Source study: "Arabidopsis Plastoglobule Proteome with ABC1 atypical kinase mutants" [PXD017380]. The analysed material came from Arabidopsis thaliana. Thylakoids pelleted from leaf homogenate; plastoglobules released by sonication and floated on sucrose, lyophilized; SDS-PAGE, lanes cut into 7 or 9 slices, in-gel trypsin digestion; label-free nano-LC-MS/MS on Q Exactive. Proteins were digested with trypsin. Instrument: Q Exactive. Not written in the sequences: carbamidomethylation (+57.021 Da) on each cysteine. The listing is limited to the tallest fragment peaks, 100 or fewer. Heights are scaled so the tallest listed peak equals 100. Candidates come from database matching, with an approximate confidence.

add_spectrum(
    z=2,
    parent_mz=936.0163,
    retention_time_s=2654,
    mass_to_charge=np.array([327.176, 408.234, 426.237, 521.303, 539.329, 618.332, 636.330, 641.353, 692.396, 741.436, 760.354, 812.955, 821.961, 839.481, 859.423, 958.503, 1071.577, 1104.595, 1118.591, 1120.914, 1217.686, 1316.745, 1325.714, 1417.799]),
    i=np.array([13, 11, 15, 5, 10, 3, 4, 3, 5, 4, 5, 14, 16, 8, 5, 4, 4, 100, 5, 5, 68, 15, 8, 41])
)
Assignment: EVPQTVLPDTVFEAVVK
Est. probability: 90%
Alternative assignments: n/a
Calculated monoisotopic mass: 1870.0088 Da
Backbone bonds with an ion: 6 of 16
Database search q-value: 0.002
Observed mass: 1870.018 Da
Termini: one end was not made by the enzyme
Residues whose order the peaks leave open: E1-V2, P3-Q4, P8-V11, F12-K17
Ion assignments:
426.237  internal VPQT
636.330  b6-18
692.396  y6
812.955  y15-18^2
821.961  y15^2
1104.595  y10
1217.686  y11
1316.745  y12
1417.799  y13